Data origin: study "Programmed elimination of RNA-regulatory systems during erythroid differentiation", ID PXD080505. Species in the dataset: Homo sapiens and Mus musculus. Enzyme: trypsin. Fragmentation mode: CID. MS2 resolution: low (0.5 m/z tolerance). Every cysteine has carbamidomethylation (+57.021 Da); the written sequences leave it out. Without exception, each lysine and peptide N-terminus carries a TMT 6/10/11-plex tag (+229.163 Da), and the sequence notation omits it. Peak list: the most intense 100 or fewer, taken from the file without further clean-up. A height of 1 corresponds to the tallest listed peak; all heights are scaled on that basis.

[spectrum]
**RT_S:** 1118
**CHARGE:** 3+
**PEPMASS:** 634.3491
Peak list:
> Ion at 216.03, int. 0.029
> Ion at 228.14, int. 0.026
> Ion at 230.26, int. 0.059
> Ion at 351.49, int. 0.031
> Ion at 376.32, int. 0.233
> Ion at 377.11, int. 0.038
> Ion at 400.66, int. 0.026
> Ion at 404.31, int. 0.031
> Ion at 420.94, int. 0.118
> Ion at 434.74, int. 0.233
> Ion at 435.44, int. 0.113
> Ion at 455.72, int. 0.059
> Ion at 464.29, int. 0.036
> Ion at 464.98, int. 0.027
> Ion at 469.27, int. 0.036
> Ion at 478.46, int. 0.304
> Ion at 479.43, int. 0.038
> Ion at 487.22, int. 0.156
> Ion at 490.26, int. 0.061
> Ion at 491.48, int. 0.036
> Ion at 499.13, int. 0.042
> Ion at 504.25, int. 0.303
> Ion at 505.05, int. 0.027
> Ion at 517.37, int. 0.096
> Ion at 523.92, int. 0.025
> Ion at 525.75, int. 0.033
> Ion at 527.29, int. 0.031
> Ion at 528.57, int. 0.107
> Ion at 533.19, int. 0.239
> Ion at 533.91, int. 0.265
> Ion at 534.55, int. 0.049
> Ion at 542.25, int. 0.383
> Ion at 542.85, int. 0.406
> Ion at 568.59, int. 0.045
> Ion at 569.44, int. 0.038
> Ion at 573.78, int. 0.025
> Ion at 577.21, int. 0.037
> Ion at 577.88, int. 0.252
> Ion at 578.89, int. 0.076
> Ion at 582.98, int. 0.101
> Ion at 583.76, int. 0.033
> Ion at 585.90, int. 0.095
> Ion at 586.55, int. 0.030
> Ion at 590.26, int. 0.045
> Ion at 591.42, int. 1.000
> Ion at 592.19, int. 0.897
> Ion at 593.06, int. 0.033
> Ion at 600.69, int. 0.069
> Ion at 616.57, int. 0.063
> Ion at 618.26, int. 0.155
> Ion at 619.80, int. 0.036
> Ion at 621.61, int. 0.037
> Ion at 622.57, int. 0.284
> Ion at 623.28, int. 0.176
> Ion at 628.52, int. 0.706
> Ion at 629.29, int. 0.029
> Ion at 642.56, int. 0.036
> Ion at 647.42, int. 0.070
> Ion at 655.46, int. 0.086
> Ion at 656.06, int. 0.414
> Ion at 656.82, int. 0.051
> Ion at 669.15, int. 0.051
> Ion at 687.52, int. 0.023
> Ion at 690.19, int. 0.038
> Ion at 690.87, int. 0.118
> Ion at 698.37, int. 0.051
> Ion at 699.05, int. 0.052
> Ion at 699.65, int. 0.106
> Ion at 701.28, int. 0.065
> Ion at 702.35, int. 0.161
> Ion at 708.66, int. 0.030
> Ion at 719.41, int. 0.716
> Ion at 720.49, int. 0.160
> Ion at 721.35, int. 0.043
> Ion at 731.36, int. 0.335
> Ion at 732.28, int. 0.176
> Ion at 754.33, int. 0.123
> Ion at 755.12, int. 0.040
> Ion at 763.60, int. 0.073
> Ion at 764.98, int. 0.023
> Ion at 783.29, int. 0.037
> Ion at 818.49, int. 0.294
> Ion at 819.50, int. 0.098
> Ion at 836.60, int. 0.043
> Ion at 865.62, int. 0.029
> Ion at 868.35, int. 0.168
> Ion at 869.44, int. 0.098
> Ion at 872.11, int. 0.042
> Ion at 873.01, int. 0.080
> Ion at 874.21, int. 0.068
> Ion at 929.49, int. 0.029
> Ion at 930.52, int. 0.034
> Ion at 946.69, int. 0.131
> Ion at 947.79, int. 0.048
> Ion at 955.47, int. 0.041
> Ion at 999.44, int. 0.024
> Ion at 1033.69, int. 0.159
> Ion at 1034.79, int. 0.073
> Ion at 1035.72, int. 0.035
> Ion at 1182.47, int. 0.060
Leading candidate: MEQLHSQVQSQK
Match probability: 99%
Theoretical neutral mass: 1900.0242 Da; Backbone bonds with an ion: 10 of 11; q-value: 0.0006; Observed mass: 1900.025 Da
Peak assignments: 376.32 y1; 434.74 b5²⁺; 478.46 b6²⁺; 487.22 y2-NH3; 490.26 b2; 504.25 y2; 517.37 y7²⁺; 533.19 b7-H2O²⁺; 542.25 b7²⁺; 582.98 b8-H2O²⁺; 585.90 y8²⁺; 590.26 a3; 591.42 y3; 618.26 b3; 628.52 prec-H2O³⁺; 642.56 y9²⁺; 656.06 b9²⁺; 699.65 b10²⁺; 702.35 y4-NH3; 719.41 y4; 720.49 y4 iso1; 731.36 b4; 732.28 b4 iso1; 754.33 b11-H2O²⁺; 818.49 y5; 819.50 y5 iso1; 868.35 b5; 869.44 b5 iso1; 946.69 y6; 947.79 y6 iso1; 955.47 b6; 1033.69 y7; 1034.79 y7 iso1; 1182.47 b8